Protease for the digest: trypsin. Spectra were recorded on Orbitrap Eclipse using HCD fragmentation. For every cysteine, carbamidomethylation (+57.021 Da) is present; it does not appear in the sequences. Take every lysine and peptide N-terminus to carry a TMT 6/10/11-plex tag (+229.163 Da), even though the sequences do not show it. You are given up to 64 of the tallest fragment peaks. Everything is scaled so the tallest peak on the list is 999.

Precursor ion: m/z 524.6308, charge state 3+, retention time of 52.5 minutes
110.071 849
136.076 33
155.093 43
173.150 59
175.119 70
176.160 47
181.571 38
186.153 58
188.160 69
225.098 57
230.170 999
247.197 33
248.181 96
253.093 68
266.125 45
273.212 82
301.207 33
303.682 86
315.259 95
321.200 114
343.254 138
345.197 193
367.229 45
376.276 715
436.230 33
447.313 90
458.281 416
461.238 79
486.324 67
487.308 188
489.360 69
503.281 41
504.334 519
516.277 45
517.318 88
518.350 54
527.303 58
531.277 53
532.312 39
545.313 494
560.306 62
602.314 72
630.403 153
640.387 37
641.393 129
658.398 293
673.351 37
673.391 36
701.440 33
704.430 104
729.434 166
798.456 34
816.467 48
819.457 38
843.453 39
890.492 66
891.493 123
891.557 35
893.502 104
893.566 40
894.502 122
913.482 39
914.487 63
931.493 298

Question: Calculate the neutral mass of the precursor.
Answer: 1570.871 Da, where the mass equals 3 times (m/z − 1.00728).

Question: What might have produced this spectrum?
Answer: LDSLASDHQK
Certainty: 99%

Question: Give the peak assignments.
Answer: 110.071 (imm(H)); 225.098 (internal-DH-28); 230.170 (intact tag); 253.093 (internal-DH); 266.125 (internal-HQ); 315.259 (a1); 321.200 (y3^2); 343.254 (b1); 376.276 (y1); 458.281 (b2); 486.324 (y2-18); 487.308 (y2-17); 504.334 (y2); 517.318 (a3); 527.303 (b3-18); 545.313 (b3); 630.403 (a4); 640.387 (b4-18); 641.393 (y3); 658.398 (b4); 701.440 (a5); 729.434 (b5); 798.456 (b6-18); 816.467 (b6); 843.453 (y5); 913.482 (b7-18); 914.487 (y6); 931.493 (b7)

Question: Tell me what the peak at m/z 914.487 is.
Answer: Peak m/z 914.487 -> y6: the last 6 residues (ASDHQK), charge 1+.

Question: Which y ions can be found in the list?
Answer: y1, y2, y3, y5 and y6.

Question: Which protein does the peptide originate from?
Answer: CAP-Gly domain-containing linker protein 2 (Clip2, Q9Z0H8), residues 618 to 627 (shared; other genes: 1).